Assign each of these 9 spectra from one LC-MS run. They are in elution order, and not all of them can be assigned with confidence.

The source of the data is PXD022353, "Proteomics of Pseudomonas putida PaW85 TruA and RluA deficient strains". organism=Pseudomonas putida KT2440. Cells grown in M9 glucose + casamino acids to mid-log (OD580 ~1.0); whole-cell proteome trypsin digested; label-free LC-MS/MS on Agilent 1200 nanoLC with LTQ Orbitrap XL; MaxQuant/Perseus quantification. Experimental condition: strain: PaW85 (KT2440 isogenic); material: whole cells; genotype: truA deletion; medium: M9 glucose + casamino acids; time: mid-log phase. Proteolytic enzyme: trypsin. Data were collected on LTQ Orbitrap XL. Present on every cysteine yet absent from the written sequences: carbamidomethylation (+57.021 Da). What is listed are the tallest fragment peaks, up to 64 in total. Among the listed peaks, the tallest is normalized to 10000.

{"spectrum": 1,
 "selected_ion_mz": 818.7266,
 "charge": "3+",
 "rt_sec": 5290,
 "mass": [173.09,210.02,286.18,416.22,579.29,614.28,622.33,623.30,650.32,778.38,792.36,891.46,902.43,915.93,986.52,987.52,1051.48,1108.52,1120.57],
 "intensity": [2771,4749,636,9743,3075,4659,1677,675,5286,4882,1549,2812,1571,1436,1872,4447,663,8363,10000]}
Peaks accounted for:
* 416.22 = y4
* 579.29 = y5
* 650.32 = y6
* 778.38 = y7
* 891.46 = y8
* 1051.48 = y9
* 1108.52 = y10
* 915.93 = y17++
* 173.09 = b2
* 286.18 = b3
* 622.33 = b6
* 623.30 = b12++
* 614.28 = b12-H2O++
Proposed peptide: TALAHQPHACGTVGCLQAYPGSR via the M+2 peak
Confidence: 99%

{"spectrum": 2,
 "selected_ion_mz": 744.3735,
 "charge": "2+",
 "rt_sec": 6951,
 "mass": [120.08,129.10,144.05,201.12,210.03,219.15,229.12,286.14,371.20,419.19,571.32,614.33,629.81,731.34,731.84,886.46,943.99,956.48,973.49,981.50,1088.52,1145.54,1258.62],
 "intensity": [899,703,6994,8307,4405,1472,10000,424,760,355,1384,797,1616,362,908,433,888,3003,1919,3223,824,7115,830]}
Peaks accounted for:
* 371.20 = y3
* 571.32 = y5
* 886.46 = y8
* 973.49 = y9
* 1088.52 = y10
* 1145.54 = y11
* 1258.62 = y12
* 629.81 = y12++
* 229.12 = b2
* 129.10 = y1-H2O
* 201.12 = a2
* 286.14 = internal LGD
Proposed peptide: DLLGDSSEVSLSHK via the M+1 peak
Confidence: 99%

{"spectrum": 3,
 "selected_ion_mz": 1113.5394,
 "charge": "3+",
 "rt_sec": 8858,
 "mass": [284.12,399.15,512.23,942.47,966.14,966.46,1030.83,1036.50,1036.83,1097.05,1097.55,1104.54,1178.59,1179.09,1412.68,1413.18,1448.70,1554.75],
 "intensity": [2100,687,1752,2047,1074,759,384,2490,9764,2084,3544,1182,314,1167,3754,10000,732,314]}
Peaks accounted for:
* 1097.05 = y19++
* 1178.59 = y20++
* 1412.68 = y24++
* 1036.50 = y27+++
* 512.23 = b5
* 284.12 = internal PDA
* 399.15 = internal DPDA
* 1036.83 = y27+++ isotope
* 1097.55 = y19++ isotope
* 1179.09 = y20++ isotope
* 1413.18 = y24++ isotope
Proposed peptide: IDPDAPNEQYPVGERETVTDQLLEDQVHK via the M+3 peak
Confidence: 30%
Runners-up: IDPDAPN(+0.98)EQYPVGERETVTDQLLEDQVHK via the M+2 peak 10%; IDPDAPNEQYPVGERETVTDQLLEDQ(+0.98)VHK via the M+2 peak 10%; IDPDAPNEQYPVGERETVTDQ(+0.98)LLEDQVHK via the M+2 peak 10%

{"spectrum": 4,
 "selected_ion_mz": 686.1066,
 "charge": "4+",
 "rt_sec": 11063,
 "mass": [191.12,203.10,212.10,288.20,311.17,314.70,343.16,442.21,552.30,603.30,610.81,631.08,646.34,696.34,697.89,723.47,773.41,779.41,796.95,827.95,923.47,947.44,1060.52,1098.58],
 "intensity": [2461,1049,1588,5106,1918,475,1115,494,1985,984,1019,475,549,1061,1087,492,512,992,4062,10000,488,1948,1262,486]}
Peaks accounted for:
* 723.47 = y6
* 697.89 = y12++
* 779.41 = y13++
* 827.95 = y14++
* 552.30 = y14+++
* 610.81 = y22++++
* 203.10 = b2
* 343.16 = internal LDN
Proposed peptide: TTPSSAPLDNTPYDVTEQVGHLLRK via the M+2 peak
Confidence: 60%

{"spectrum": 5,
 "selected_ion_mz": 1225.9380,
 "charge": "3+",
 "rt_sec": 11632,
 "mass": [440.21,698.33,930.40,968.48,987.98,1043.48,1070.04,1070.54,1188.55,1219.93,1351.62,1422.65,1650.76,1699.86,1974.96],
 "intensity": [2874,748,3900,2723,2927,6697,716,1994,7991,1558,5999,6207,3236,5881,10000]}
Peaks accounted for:
* 698.33 = y6
* 968.48 = y9
* 1188.55 = y11
* 1351.62 = y12
* 1422.65 = y13
* 1650.76 = y15
* 1974.96 = y18
* 987.98 = y18++
* 930.40 = b8
* 1043.48 = b9
* 1699.86 = b15
* 1070.04 = b19++
* 440.21 = internal PQVD
* 1070.54 = b19++ isotope
Proposed peptide: HTVNSEFDIKQISSLPQVDIAYGYGNVTDTAYK via the M+2 peak
Confidence: 90%

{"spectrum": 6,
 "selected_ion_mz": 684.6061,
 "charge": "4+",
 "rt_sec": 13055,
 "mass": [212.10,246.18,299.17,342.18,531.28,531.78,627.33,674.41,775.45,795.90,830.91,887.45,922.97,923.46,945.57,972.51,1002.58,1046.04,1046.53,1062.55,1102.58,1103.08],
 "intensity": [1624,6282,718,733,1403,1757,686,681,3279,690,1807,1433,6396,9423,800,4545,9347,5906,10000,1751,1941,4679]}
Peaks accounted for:
* 246.18 = y2
* 830.91 = y15++
* 887.45 = y16++
* 922.97 = y17++
* 972.51 = y18++
* 1046.04 = y19++
* 1102.58 = y20++
* 299.17 = internal GQL
* 923.46 = y17++ isotope
* 1046.53 = y19++ isotope
* 1103.08 = y20++ isotope
Proposed peptide: SVSAGQLFVALAGPRFDGHDYLADVK via the M+2 peak
Confidence: 90%

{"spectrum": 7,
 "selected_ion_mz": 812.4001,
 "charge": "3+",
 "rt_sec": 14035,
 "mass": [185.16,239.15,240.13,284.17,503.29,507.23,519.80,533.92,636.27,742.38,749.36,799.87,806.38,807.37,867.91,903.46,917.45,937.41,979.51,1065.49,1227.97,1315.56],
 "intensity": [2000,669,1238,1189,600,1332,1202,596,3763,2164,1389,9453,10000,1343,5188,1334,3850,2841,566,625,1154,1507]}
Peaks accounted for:
* 507.23 = y4
* 636.27 = y5
* 749.36 = y6
* 806.38 = y7
* 937.41 = y8
* 1065.49 = y9
* 519.80 = b9++
* 742.38 = y7-CH4SO
* 867.91 = y15-NH3++
* 239.15 = b2-H2O
* 240.13 = b2-NH3
Proposed peptide: QKPITDLLEMAEQMGIENM(+15.99)AR via the M+1 peak
Confidence: 90%

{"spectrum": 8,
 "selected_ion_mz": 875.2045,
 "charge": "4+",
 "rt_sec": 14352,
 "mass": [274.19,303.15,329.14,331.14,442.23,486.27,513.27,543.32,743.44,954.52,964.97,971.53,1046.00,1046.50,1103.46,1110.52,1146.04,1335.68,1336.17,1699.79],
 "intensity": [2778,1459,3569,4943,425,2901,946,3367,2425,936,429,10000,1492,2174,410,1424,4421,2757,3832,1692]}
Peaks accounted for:
* 543.32 = y5
* 743.44 = y7
* 971.53 = y9
* 486.27 = y9++
* 954.52 = y17++
* 1335.68 = y24++
* 329.14 = b3
* 442.23 = b4
* 513.27 = b5
Proposed peptide: DNVLAVTLPVDSSYNPDRPNMLLPMSLGPITR via the M+2 peak
Confidence: 65%
Runners-up: DNVLAVTLPVDSSYN(+0.98)PDRPNMLLPMSLGPITR via the M+1 peak 20%

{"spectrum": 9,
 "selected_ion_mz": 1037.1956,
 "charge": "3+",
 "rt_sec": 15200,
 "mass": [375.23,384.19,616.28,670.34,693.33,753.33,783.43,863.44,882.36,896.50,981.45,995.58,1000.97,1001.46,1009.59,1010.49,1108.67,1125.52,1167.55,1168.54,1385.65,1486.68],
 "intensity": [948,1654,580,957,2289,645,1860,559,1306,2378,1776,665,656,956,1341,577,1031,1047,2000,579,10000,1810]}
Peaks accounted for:
* 375.23 = y3
* 863.44 = y7
* 1010.49 = y8
* 1125.52 = y9
* 1385.65 = y11
* 693.33 = y11++
* 1486.68 = y12
* 1000.97 = y17++
* 670.34 = b7
* 783.43 = b8
* 896.50 = b9
* 1009.59 = b10
* 1108.67 = b11
* 384.19 = internal PTAN
* 616.28 = internal PTANMT
Proposed peptide: LALDGAELILVPTANMTPYDFTCQVTVR via the M+1 peak
Confidence: 85%